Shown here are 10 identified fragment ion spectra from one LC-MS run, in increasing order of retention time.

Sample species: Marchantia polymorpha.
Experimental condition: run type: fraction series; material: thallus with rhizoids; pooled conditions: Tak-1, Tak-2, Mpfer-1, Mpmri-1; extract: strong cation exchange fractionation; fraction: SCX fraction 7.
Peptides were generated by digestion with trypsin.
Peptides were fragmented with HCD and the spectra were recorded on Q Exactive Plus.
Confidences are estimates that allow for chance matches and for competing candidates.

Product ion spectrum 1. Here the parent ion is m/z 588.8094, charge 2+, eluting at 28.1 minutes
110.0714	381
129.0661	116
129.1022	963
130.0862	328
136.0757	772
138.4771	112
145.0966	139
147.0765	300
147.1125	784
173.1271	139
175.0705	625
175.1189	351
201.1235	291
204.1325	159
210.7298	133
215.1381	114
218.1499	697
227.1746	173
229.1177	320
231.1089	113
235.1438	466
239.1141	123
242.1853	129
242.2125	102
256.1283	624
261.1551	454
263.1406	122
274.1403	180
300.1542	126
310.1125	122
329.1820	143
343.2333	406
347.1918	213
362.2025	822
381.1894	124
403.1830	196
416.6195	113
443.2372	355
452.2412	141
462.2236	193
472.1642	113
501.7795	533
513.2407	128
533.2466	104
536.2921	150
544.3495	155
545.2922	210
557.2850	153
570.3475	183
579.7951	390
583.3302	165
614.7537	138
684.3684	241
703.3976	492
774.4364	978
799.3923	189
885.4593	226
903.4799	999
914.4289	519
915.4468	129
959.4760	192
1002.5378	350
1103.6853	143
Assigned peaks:
- y1, 147.11
- y2, 218.15
- y3, 347.19
- y4, 462.22
- y6, 703.40
- y7, 774.44
- y8, 903.48
- y8 2+, 452.24
- y9, 1002.54
- y9 2+, 501.78
- y10 2+, 545.29
- b2, 175.07
- b3, 274.14
- b4, 403.18
- b9, 959.48
- y1-H2O, 129.10
- y1-NH3, 130.09
- y2-NH3, 201.12
- y3-H2O, 329.18
- y8-H2O, 885.46
- y8-H2O 2+, 443.24
- y10-H2O 2+, 536.29
- b3-H2O, 256.13
- a2, 147.08
- prec-H2O 2+, 579.80
- VE internal, 229.12
- LK internal, 242.19
- VEA internal, 300.15
Suggested sequence: SSVEALKDEAK [0.99]
Error: +0.7 ppm; Protein: Peroxidase (AXG93_4698s1150, A0A176VKJ0); Location: 279-289

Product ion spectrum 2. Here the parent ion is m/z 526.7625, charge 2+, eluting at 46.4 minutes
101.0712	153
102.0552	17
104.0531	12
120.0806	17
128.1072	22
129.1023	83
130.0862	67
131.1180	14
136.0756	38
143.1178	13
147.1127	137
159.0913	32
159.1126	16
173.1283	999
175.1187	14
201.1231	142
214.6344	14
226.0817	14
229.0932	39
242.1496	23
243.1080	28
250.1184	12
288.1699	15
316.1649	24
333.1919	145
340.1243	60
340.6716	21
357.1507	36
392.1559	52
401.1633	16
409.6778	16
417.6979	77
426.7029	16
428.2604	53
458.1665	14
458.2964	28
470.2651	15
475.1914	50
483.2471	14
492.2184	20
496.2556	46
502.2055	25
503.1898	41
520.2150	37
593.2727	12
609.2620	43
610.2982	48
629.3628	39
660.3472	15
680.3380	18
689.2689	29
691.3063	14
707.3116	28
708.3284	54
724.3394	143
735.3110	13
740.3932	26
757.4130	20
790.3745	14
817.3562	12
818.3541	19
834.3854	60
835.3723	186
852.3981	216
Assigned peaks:
- y1, 147.11
- y2, 333.19
- y3, 496.26
- y4, 610.30
- y5, 724.34
- y6, 852.40
- y6 2+, 426.70
- y7 2+, 483.25
- b2, 201.12
- y1-H2O, 129.10
- y1-NH3, 130.09
- y2-NH3, 316.16
- y4-NH3, 593.27
- y5-NH3, 707.31
- y6-NH3, 835.37
- a2, 173.13
- NN internal, 229.09
- LQ internal, 242.15
- QN internal, 243.11
- QNN internal, 357.15
- NNY internal, 392.16
- QNNY internal, 520.22
- Imm-Q, 101.07
- Imm-Y, 136.08
- Imm-W, 159.09
Suggested sequence: SLQNNYWK [0.99]
Error: +1.7 ppm
Probable second peptide in the scan: VAGHEDVLQGNPTLK (3+), giving y4 458.30, b6 609.26, y6 629.36, b7 708.33

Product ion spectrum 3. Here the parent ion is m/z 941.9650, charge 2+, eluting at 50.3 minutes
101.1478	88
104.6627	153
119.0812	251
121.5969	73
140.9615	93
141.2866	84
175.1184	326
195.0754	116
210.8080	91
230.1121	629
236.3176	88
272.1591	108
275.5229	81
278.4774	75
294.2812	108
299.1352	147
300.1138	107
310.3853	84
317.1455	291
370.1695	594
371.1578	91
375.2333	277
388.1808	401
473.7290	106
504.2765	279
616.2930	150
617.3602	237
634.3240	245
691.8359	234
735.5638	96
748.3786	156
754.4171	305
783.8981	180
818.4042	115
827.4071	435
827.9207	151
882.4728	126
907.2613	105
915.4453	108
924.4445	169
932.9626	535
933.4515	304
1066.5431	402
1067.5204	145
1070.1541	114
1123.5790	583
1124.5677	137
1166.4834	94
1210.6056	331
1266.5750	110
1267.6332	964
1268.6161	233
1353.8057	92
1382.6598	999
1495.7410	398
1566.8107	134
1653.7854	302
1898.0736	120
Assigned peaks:
- y1, 175.12
- y3, 375.23
- y4, 504.28
- y5, 617.36
- y6, 754.42
- y7, 882.47
- y9, 1066.54
- y10, 1123.58
- y11, 1210.61
- y12, 1267.63
- y12 2+, 634.32
- y13, 1382.66
- y13 2+, 691.84
- y14, 1495.74
- y14 2+, 748.38
- y15 2+, 783.90
- y16 2+, 827.41
- b2, 230.11
- b3, 317.15
- b4, 388.18
- b6, 616.29
- b13, 1266.58
- y16-H2O 2+, 818.40
- b3-H2O, 299.14
- b3-NH3, 300.11
- b4-H2O, 370.17
- b4-NH3, 371.16
- prec-H2O 2+, 932.96
- prec-NH3 2+, 933.45
- SAI internal, 272.16
Suggested sequence: TQSAIDGSGPSQHLESIR [0.99]
Error: -1.4 ppm; Protein: protein-histidine N-methyltransferase (Mp_7g19620, A0AAF6C1H8); Location: 41-58

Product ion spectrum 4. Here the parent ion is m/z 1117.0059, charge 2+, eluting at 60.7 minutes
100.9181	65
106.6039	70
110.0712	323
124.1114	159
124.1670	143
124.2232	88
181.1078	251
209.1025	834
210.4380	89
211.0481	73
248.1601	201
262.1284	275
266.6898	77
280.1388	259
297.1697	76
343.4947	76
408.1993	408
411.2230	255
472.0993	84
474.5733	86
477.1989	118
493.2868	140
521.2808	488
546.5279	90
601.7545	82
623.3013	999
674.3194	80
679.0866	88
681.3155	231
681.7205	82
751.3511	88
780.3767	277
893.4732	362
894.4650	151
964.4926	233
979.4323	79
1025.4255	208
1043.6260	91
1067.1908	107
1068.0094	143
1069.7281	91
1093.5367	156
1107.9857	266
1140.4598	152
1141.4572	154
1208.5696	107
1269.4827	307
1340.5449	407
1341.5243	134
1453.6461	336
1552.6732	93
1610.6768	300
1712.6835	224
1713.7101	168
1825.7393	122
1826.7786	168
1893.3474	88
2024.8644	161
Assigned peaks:
- y2, 248.16
- y3, 411.22
- y5, 623.30
- y6, 751.35
- y8, 1025.43
- y9, 1140.46
- y10, 1269.48
- y11, 1340.54
- y12, 1453.65
- y13, 1552.67
- b2, 209.10
- b3, 280.14
- b4, 408.20
- b5, 521.28
- b6, 681.32
- b7, 780.38
- b8, 893.47
- b9, 964.49
- b10, 1093.54
- b11, 1208.57
- b14, 1610.68
- b3-H2O, 262.13
- a2, 181.11
- a5, 493.29
- prec-H2O 2+, 1107.99
- PDYT internal, 477.20
- Imm-H, 110.07
- y9 M+1, 1141.46
Suggested sequence: HAAQLC(+57.02)VLAEDC(+57.02)NQPDYTK [0.99]
Error: +1.5 ppm; Protein: 40S ribosomal protein S12 (AXG93_1713s1080, A0A176VQY8); Location: 60-78

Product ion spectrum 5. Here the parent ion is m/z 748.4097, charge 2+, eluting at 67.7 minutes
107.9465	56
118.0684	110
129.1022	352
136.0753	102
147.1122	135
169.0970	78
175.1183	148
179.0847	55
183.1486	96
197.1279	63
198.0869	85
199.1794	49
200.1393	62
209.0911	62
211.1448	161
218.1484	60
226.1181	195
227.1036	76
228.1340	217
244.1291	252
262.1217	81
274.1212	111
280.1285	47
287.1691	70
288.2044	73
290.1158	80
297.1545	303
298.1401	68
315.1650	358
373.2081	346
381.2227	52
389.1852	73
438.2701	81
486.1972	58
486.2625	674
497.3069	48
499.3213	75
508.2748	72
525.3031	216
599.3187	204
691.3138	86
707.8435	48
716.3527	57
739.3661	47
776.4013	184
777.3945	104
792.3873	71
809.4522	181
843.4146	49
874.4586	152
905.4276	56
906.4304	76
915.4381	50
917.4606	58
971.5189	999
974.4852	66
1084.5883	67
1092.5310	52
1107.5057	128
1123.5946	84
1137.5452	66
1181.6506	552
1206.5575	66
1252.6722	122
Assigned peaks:
- y1, 147.11
- y3, 373.21
- y8, 874.46
- y9, 971.52
- y9 2+, 486.26
- y10, 1084.59
- y11, 1181.65
- y12, 1252.67
- b2, 244.13
- b3, 315.17
- b5, 525.30
- b11, 1123.59
- y1-H2O, 129.10
- b2-H2O, 226.12
- b2-NH3, 227.10
- b3-H2O, 297.15
- b3-NH3, 298.14
- b5-NH3, 508.27
- a3, 287.17
- a5, 497.31
- AP internal, 169.10
- PL-CO internal, 183.15
- KA internal, 200.14
- PL internal, 211.14
- PPGSFI internal, 599.32
Suggested sequence: DKAPLPPGSFIPEK [0.99]
Error: -2.3 ppm; Protein: Ribonuclease (AXG93_1027s1120, A0A176W327); Location: 776-789

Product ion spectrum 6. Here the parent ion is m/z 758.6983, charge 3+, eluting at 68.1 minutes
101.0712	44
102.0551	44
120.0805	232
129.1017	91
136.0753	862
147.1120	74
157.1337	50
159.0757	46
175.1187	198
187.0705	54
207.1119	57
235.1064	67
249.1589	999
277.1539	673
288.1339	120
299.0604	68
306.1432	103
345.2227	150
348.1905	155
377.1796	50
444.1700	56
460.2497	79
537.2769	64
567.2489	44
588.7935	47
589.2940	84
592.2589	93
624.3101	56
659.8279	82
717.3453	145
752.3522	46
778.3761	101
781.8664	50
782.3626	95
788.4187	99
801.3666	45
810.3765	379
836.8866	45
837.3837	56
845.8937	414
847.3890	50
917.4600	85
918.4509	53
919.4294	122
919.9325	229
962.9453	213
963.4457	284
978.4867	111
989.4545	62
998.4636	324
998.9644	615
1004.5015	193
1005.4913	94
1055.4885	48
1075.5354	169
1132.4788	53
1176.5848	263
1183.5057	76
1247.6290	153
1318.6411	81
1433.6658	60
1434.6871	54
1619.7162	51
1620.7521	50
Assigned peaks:
- y1, 147.11
- y8, 778.38
- y10, 978.49
- b5, 537.28
- b6, 624.31
- b12, 1183.51
- b12 2+, 592.26
- y1-H2O, 129.10
- b22-H2O 2+, 1055.49
- Imm-Q, 101.07
Suggested sequence: HIGTQSGGMDQAISLM(+15.99)ADAGVAK [0.90]
Error: -2.2 ppm

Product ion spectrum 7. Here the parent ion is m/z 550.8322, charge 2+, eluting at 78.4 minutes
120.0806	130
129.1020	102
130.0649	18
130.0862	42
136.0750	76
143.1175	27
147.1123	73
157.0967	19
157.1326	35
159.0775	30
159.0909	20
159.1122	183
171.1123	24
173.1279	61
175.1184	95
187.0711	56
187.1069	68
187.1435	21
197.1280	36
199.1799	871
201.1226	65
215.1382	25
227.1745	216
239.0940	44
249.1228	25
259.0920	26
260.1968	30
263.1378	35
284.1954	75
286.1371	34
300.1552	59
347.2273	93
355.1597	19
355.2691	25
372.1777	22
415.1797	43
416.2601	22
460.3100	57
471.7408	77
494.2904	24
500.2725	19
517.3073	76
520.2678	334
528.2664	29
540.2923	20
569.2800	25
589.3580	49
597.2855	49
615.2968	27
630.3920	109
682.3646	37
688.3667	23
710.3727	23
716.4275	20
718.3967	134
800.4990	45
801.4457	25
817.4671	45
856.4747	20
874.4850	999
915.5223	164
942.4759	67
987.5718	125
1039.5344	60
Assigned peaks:
- y1, 147.11
- y2, 260.20
- y3, 347.23
- y4, 460.31
- y5, 589.36
- y6, 718.40
- y7, 817.47
- y8, 874.49
- y9, 987.57
- y9 2+, 494.29
- b2, 227.17
- b3, 284.20
- y1-H2O, 129.10
- y1-NH3, 130.09
- y8-H2O, 856.47
- a2, 199.18
- IG-CO internal, 143.12
- GV internal, 157.10
- IG internal, 171.11
- LS-CO internal, 173.13
- LS internal, 201.12
- EE internal, 259.09
- GVE internal, 286.14
- EEL internal, 372.18
- GVEE internal, 415.18
Suggested sequence: IIGVEELSLK [0.99]
Error: +0.9 ppm
Probable second peptide in the scan: SVDGLLTGALR (2+), giving y1 175.12, b2 187.11, y4 416.26, y5 517.31, y6 630.39, y8 800.50, y9 915.52

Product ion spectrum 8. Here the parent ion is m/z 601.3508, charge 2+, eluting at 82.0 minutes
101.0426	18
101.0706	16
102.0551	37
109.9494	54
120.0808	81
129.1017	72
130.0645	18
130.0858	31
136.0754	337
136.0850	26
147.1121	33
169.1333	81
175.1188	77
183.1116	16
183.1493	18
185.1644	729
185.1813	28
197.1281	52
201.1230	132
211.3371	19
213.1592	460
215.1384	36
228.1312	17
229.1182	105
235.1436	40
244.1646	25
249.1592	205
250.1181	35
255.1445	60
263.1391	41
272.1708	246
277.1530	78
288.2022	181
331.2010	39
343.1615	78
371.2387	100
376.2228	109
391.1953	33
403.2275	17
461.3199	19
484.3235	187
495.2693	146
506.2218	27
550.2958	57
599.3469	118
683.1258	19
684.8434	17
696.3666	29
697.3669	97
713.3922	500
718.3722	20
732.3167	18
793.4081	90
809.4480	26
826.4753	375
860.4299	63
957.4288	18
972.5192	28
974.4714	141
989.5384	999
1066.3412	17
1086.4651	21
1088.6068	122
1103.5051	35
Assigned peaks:
- y1, 175.12
- y2, 272.17
- y3, 371.24
- y4, 484.32
- y5, 599.35
- y6, 713.39
- y7, 826.48
- y8, 989.54
- y8 2+, 495.27
- y9, 1088.61
- b2, 213.16
- b3, 376.22
- b6, 718.37
- y2-NH3, 255.14
- y6-NH3, 696.37
- y7-NH3, 809.45
- y8-NH3, 972.52
- a2, 185.16
- VP-CO internal, 169.13
- VP internal, 197.13
- DL-CO internal, 201.12
- LN internal, 228.13
- DL internal, 229.12
- VY-CO internal, 235.14
- YL-CO internal, 249.16
- VY internal, 263.14
- YL internal, 277.15
- LND internal, 343.16
- YLN internal, 391.20
- YLND internal, 506.22
- Imm-Y, 136.08
Suggested sequence: IVYLNDLVPR [0.99]
Error: +0.3 ppm

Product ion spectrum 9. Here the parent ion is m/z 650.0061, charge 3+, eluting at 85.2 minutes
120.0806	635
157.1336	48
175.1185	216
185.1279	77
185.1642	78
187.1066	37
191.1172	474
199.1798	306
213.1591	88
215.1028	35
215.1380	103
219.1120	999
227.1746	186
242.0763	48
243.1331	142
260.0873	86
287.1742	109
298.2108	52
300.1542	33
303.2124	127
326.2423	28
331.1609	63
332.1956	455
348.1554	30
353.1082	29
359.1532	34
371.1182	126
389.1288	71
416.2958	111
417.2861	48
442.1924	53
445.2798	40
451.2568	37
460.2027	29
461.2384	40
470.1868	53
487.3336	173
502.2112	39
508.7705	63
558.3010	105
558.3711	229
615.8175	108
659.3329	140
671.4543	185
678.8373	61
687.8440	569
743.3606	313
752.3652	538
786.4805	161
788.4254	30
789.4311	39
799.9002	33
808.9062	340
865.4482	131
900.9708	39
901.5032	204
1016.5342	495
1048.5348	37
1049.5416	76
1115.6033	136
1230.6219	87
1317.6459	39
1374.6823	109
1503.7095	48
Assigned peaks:
- y1, 175.12
- y2, 303.21
- y3, 416.30
- y4, 487.33
- y5, 558.37
- y6, 671.45
- y7, 786.48
- y8, 901.50
- y8 2+, 451.26
- y9, 1016.53
- y9 2+, 508.77
- y10, 1115.60
- y10 2+, 558.30
- y11, 1230.62
- y11 2+, 615.82
- y12 2+, 659.33
- y13, 1374.68
- y13 2+, 687.84
- y14, 1503.71
- y14 2+, 752.37
- y15 2+, 808.91
- y16 2+, 865.45
- y17 2+, 900.97
- b2, 219.11
- b3, 332.20
- b4, 445.28
- y13-H2O 2+, 678.84
- y14-H2O 2+, 743.36
- y15-H2O 2+, 799.90
- a2, 191.12
- a4, 417.29
- AL-CO internal, 157.13
- AL internal, 185.13
- DV-CO internal, 187.11
- LL-CO internal, 199.18
- DV internal, 215.10
- LE-CO internal, 215.14
- LL internal, 227.17
- GSD-H2O internal, 242.08
- LE internal, 243.13
- GSD internal, 260.09
- ALL internal, 298.21
- LEG internal, 300.15
- GSDV internal, 359.15
- EGSD internal, 389.13
- Imm-F, 120.08
Suggested sequence: FALLEGSDVDDDLAALKR [0.99]
Error: +0.8 ppm

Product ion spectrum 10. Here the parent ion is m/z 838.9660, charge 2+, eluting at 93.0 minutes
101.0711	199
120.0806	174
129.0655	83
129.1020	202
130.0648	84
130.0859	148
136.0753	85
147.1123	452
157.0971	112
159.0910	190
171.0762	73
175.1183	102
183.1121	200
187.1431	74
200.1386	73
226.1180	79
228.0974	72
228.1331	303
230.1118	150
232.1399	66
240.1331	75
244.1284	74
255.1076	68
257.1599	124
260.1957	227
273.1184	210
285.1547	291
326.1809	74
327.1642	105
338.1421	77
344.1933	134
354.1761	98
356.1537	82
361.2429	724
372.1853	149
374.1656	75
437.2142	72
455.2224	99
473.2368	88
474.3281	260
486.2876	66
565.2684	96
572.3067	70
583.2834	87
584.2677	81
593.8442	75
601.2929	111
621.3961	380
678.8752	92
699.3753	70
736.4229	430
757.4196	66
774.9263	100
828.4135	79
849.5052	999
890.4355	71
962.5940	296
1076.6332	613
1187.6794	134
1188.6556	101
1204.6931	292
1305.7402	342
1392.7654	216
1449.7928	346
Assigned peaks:
- y1, 147.11
- y2, 260.20
- y3, 361.24
- y4, 474.33
- y5, 621.40
- y6, 736.42
- y7, 849.51
- y8, 962.59
- y9, 1076.63
- y10, 1204.69
- y11, 1305.74
- y12, 1392.77
- y13, 1449.79
- y14 2+, 774.93
- b2, 129.07
- b3, 228.13
- b4, 285.15
- b5, 372.19
- b6, 473.24
- b7, 601.29
- b9, 828.41
- y1-H2O, 129.10
- y1-NH3, 130.09
- y10-H2O 2+, 593.84
- b5-H2O, 354.18
- b6-H2O, 455.22
- b7-H2O, 583.28
- b7-NH3, 584.27
- a2, 101.07
- a3, 200.14
- a4, 257.16
- a5, 344.19
- VG internal, 157.10
- VGS-H2O internal, 226.12
- TQ internal, 230.11
- VGS internal, 244.13
- GSTQ internal, 374.17
- Imm-F, 120.08
Suggested sequence: GAVGSTQNILDFITIK [0.99]
Error: +1.8 ppm